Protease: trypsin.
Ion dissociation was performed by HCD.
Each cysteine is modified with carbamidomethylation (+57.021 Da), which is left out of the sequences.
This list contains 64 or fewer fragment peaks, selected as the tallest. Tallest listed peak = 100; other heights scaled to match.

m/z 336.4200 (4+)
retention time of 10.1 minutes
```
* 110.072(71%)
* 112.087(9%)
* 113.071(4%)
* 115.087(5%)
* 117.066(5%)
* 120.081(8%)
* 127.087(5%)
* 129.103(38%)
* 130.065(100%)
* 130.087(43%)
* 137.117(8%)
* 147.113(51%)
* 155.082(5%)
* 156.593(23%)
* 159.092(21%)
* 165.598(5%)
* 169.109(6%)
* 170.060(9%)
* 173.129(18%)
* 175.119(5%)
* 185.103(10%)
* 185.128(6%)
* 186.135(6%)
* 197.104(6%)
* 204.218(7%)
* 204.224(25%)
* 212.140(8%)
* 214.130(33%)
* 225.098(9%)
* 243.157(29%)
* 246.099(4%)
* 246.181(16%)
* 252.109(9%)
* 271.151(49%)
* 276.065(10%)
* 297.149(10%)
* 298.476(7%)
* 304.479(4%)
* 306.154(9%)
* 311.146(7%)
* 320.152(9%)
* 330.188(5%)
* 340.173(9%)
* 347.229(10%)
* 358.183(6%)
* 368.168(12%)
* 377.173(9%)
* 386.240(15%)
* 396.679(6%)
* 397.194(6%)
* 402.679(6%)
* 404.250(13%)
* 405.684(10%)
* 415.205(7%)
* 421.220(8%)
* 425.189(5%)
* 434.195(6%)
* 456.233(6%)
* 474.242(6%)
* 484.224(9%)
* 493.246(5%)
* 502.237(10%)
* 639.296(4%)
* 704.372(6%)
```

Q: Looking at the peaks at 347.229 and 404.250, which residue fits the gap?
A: Gap: 57.021 | Match: glycine (G) | Residue mass: 57.021

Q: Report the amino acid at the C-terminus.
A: Lysine, i.e. K.

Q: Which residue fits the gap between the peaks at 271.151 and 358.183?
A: Measured gap 87.032 versus residue mass 87.032: a match to serine (S).

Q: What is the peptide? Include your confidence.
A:
  RGGSGSHNWGTVK [99%]

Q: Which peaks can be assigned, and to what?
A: 147.113: y1 +K | 246.181: y2 +V | 347.229: y3 +T | 404.250: y4 +G | 704.372: y6 +NW | 421.220: y7^2 +H | 493.246: y9^2 +GS | 214.130: b2 +RG | 271.151: b3 +G | 358.183: b4 +S | 415.205: b5 +G | 502.237: b6 +S | 639.296: b7 +H | 320.152: b7^2 | 377.173: b8^2 +N | 129.103: y1-18 | 130.087: y1-17 | 386.240: y4-18 | 197.104: b2-17 | 340.173: b4-18 | 397.194: b5-18 | 484.224: b6-18 | 311.146: b7-18^2 | 368.168: b8-18^2 | 186.135: a2 | 243.157: a3 | 330.188: a4 | 474.242: a6 | 225.098: SH internal | 252.109: HN internal | 110.072: immonium H | 112.087: immonium R-17 | 159.092: immonium W

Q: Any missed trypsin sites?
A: It contains 1, located after R1.

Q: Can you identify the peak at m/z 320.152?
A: m/z 320.152 is b7^2: the first 7 residues (RGGSGSH), charge 2+.

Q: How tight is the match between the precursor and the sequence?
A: From the calculated m/z, 336.4207, an error of -2.2 ppm follows.